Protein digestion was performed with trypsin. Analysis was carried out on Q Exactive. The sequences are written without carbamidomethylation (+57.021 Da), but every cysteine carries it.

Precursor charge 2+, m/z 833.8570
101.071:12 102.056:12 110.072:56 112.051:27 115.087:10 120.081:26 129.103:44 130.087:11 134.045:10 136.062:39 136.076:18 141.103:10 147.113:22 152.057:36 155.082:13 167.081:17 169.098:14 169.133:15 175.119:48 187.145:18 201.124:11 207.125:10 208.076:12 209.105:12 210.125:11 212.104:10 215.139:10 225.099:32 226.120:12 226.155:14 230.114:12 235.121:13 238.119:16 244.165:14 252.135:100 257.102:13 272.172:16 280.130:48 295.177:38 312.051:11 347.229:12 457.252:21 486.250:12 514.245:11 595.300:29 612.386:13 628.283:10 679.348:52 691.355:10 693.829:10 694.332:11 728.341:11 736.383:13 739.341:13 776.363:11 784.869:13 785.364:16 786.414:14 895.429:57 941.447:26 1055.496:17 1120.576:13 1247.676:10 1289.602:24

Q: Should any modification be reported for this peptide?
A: Yes. On the peptide: acetylation on the N-terminus and phosphorylation on S2.

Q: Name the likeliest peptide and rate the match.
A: (ac)-AS(ph)PPHNSYSFPGGAR (prob. 99%)

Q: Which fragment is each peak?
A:
110.072	H immonium
120.081	F immonium
136.076	Y immonium
175.119	y1
212.104	int. PGG
280.130	b3-98
457.252	y5
514.245	b5-98
628.283	b6-98
691.355	y7
693.829	y13^2
694.332	y13^2 13C
728.341	y14-98^2
784.869	prec-98^2
785.364	prec-98^2 13C
941.447	y9
1055.496	y10
1289.602	y12

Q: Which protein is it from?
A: TAFII28-like protein domain-containing protein (NCU07775, Q1K687), residues 2 to 16.

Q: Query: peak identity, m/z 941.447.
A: Peak m/z 941.447 -> y9: the last 9 residues (SYSFPGGAR), charge 1+.

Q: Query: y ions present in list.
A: y1, y5, y7, y9, y10, y12 and y13.

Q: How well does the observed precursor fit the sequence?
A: We calculate m/z 833.8541, so the error is +3.5 ppm.